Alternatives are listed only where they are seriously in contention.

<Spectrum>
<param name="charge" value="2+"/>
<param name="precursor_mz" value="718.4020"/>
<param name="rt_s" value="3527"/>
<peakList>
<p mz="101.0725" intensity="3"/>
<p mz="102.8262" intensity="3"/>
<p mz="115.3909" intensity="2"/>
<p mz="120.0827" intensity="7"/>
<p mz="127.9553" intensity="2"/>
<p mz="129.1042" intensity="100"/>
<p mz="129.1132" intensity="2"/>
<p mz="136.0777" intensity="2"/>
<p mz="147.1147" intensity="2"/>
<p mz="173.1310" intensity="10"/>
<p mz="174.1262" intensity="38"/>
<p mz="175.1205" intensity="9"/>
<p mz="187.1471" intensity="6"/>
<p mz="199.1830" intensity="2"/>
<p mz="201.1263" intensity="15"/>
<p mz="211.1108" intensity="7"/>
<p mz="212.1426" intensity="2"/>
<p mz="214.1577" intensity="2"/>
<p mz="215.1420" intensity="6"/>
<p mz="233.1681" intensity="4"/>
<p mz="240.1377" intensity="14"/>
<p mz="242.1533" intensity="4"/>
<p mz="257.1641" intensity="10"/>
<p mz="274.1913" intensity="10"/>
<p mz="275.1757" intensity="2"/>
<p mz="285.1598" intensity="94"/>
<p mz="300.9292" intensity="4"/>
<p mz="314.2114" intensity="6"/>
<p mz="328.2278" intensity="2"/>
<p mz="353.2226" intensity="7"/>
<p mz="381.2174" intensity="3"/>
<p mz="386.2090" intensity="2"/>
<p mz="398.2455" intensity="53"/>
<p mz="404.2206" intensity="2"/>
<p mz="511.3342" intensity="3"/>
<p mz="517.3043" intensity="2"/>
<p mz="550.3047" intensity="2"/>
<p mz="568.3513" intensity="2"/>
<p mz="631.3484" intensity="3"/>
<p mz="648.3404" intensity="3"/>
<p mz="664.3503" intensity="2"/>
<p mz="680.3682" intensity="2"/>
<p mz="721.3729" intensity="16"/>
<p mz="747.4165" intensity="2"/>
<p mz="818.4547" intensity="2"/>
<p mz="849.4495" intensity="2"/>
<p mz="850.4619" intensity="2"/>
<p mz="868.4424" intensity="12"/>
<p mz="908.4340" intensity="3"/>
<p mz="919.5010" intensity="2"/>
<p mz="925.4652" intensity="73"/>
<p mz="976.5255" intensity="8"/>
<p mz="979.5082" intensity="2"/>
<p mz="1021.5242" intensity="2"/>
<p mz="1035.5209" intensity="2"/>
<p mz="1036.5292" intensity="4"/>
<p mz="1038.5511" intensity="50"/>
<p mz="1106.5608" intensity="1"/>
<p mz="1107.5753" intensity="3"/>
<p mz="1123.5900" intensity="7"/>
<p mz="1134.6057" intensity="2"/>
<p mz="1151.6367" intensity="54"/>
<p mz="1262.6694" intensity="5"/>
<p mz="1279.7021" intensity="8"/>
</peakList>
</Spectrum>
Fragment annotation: a1 = 129.1042, b2 = 285.1598, y8 = 925.4652, y10 = 1151.6367, b3 = 398.2455, y9 = 1038.5511, y6 = 721.3729, y7 = 868.4424, a2 = 257.1641, y2 = 274.1913, y1 = 175.1205, y11 = 1279.7021, Imm-F = 120.0827, y11-NH3 = 1262.6694, internal-QL = 242.1533, b4 = 511.3342, b3-NH3 = 381.2174, Imm-Q = 101.0725, y11-H2O^2 = 631.3484, y8-NH3 = 908.4340, internal-QL-CO = 214.1577, y4 = 550.3047, y5 = 664.3503, y9-NH3 = 1021.5242, y3-NH3 = 386.2090, y10-NH3 = 1134.6057, b5 = 568.3513
Top candidate: [+57.0215]-VQLIGFGNFEVR
Estimated confidence: probable
Alternative assignments: none found
Modifications: carbamidomethylation on the N-terminus
Monoisotopic mass: 1434.7619 Da
Precursor mass error: +19.1 ppm
Share of listed intensity explained: 75%
Bond coverage: 10 of 11
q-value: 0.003
Precursor neutral mass: 1434.789 Da

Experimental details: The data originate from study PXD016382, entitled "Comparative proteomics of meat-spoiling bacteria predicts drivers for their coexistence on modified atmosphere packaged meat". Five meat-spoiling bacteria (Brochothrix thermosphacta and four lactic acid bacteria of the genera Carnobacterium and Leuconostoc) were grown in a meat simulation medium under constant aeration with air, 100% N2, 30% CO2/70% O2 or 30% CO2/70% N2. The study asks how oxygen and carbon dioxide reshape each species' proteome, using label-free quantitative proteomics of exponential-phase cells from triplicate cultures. Sample conditions: material: bacterial cells; medium: meat simulation medium; time: exponential growth phase. Proteins were subjected to digestion with trypsin. Which instrument and fragmentation? Q Exactive HF-X and HCD.